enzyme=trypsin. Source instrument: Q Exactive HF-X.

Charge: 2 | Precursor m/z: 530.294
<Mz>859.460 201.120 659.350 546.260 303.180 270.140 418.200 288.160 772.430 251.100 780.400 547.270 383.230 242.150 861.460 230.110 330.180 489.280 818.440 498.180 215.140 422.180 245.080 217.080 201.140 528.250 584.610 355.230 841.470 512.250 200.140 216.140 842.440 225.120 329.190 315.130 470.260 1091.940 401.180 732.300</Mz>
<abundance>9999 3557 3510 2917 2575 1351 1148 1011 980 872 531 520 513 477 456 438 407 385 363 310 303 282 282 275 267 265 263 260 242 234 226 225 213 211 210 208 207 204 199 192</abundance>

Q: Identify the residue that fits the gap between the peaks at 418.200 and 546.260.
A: The difference is 128.060, which corresponds to glutamine (Q), residue mass 128.059.

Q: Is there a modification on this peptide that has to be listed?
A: None to report.

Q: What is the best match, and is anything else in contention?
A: TVSLIQDAGR [0.99]

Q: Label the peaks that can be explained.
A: y3 (303.180); y4 (418.200); y5 (546.260); y6 (659.350); y6(2+) (330.180); y7 (772.430); y8 (859.460); b2 (201.120); b3 (288.160); y4-17 (401.180); y5-18 (528.250); y8-17 (842.440); b3-18 (270.140); b4-18 (383.230); int IQ (242.150); int QDA (315.130); int LIQD (470.260)